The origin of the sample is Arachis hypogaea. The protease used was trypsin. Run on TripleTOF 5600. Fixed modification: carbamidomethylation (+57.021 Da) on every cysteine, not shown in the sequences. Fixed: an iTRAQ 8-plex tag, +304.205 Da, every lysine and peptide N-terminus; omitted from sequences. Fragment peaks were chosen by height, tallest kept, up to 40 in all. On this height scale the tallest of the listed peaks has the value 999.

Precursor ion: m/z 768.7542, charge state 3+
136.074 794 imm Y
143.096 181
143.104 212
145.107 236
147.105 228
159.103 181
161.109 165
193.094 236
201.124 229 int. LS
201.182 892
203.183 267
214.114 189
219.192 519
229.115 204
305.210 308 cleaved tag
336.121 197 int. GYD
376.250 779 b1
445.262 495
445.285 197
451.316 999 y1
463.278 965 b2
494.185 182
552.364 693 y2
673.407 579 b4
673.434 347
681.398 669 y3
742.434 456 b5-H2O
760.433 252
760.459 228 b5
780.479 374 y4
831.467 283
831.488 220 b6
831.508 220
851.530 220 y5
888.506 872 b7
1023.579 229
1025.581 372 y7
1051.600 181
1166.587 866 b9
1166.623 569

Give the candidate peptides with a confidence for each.
#1 ASPLSAGYDLSSAVETK: 0.99

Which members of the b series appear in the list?
b1, b2, b4, b5, b6, b7 and b9.

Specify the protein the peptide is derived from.
Deoxyuridine 5'-triphosphate nucleotidohydrolase (Ahy_A07g032370, A0A445C6R4), residues 105 to 121 (other genes whose proteins hold it: 1).